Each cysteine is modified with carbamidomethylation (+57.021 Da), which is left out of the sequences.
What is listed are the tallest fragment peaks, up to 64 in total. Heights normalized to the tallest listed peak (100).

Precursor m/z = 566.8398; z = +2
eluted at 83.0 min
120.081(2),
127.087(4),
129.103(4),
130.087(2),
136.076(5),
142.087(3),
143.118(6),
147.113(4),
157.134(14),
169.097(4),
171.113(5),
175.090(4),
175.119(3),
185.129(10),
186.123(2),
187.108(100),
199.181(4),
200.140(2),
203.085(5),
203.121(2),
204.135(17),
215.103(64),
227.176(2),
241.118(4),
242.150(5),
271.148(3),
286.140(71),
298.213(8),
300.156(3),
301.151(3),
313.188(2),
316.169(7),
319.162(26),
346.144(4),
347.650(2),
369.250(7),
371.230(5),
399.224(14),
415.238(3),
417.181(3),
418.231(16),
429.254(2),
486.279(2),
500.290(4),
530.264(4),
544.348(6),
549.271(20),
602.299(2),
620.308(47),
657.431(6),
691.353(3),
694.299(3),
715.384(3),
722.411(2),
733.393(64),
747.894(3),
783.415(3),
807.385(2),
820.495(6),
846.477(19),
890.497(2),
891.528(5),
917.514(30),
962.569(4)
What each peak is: y1 (147.113); y5 (544.348); y6 (657.431); y7 (820.495); y8 (891.528); y9 (962.569); b2 (171.113); b3 (242.150); b4 (313.188); y1-H2O (129.103); y1-NH3 (130.087); a2 (143.118); imm(Y) (136.076)
Candidate sequences:
- GLAAYLGLQVK - 90%
Modified residues: none; Formula: C53H89N13O14; Calculated mass: 1131.6652 Da; Bond coverage: 6 of 10; Stretches of unproven order: G1-L2, G7-V10
Likely interfering peptide: DVAIIAMVDGK, charge 2, m/z 566.31; its peaks: y2 (204.135); b2 (215.103); b3 (286.140); y3 (319.162); b4 (399.224); y4 (418.231); y5 (549.271); y6 (620.308); y7 (733.393); y8 (846.477); y9 (917.514)

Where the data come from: Sample source (organism): Moorella thermoacetica ATCC 39073. Recorded for this sample: strain: ATCC 39073. Cleaved with trypsin. Instrument: Orbitrap Fusion Lumos (fragmentation by HCD).